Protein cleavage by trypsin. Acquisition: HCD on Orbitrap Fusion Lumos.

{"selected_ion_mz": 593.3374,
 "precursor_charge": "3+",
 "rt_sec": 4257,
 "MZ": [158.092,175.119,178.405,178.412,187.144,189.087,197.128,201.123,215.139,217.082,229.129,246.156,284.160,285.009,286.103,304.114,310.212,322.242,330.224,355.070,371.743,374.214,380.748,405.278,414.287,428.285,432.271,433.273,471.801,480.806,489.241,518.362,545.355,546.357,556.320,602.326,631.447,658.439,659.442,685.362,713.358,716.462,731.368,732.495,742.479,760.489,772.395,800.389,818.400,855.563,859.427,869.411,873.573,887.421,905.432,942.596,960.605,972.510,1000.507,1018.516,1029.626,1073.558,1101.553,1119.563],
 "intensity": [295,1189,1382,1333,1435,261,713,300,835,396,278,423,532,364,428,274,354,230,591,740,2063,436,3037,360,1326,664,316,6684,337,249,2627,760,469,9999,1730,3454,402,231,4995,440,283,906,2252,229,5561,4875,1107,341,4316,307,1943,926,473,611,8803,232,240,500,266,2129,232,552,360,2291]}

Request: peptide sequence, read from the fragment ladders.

Precursor neutral mass is 1776.990 Da (m/z 593.3374, charge state 3+).

The y ions, taken from the C-terminus, build up from water plus a proton (19.018):
y1 175.119: +156.101 = R
y2 246.156: +71.037 = A
y3 374.214: +128.058 = Q
y4 489.241: +115.027 = tentatively D
y5 602.326: +113.085 = L/I
y6 731.368: +129.042 = E
y7 818.400: +87.032 = S
y8 905.432: +87.032 = S
y9 1018.516: +113.084 = L/I
y10 1119.563: +101.047 = T
Last y -> MH+ (whole peptide): 658.43 = a gap, left open

The b ions, taken from the N-terminus, build up from a proton (1.007):
b1 433.273: +432.266 = Q with the terminal +304.21
b2 546.357: +113.084 = L/I
b3 659.442: +113.085 = L/I
b4 760.489: +101.047 = T
b5 873.573: +113.084 = L/I
b6 960.605: +87.032 = S

Together the steps give [TMTpro]-QLLTLSSEL[115.027 Da]QAR, with each open stretch written as its mass. L is written for L/I.

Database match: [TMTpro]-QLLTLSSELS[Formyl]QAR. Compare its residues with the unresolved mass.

S[Formyl] weighs 115.027, for the gap of 115.027.
Its calculated mass is 1776.991 Da, and the precursor gives 1776.990.

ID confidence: good
Marked peaks: 546.357 -> b2 | 905.432 -> y8 | 433.273 -> b1 | 742.479 -> b4-H2O | 659.442 -> b3 | 760.489 -> b4 | 818.400 -> y7 | 602.326 -> y5 | 489.241 -> y4 | 1119.563 -> y10 | 731.368 -> y6 | 1018.516 -> y9 | 187.144 -> internal-LT-CO | 175.119 -> y1 | 215.139 -> internal-LT | 518.362 -> a2 | 197.128 -> internal-LT-H2O | 887.421 -> y8-H2O | 873.573 -> b5 | 374.214 -> y3 | 286.103 -> internal-SSE-H2O | 246.156 -> y2 | 631.447 -> a3 | 217.082 -> internal-SE | 405.278 -> a1 | 1101.553 -> y10-H2O | 800.389 -> y7-H2O | 855.563 -> b5-H2O | 201.123 -> internal-LS | 158.092 -> y1-NH3 | 713.358 -> y6-H2O | 229.129 -> y2-NH3 | 304.114 -> internal-SSE | 1000.507 -> y9-H2O | 189.087 -> internal-SE-CO | 960.605 -> b6 | 942.596 -> b6-H2O | 1029.626 -> b7-H2O | 732.495 -> a4